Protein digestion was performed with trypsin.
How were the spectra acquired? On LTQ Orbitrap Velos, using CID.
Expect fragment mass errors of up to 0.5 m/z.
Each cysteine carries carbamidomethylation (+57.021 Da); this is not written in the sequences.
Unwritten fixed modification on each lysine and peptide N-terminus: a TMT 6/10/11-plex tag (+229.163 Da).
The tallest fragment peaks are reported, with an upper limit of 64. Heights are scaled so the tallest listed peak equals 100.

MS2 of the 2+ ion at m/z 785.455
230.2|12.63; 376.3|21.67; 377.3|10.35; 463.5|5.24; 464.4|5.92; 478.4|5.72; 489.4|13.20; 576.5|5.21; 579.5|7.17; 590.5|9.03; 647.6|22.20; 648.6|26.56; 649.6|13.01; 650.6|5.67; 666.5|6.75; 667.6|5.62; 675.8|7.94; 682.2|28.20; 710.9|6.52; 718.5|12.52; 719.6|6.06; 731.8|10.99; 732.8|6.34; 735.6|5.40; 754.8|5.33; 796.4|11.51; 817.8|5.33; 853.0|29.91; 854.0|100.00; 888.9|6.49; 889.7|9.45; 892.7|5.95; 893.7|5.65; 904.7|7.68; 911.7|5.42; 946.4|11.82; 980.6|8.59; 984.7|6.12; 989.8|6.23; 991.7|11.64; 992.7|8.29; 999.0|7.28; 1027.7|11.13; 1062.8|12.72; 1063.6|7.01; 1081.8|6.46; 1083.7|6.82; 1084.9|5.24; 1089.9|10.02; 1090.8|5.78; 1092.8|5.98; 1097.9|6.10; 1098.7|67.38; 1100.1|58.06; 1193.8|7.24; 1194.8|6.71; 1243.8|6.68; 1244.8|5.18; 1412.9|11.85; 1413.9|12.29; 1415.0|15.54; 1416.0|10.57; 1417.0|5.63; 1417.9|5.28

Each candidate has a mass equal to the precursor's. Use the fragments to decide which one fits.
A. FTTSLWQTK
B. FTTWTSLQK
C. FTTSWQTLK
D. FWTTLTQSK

C

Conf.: 0.99
Annotation:
376.3  y_1+
489.4  y_2+
590.5  y_3+
718.5  y_4+
904.7  y_5+
991.7  y_6+
1193.8  y_8+
377.3  b_1+
478.4  b_2+
579.5  b_3+
666.5  b_4+
980.6  b_6+
719.6  y_4+ 13C
992.7  y_6+ 13C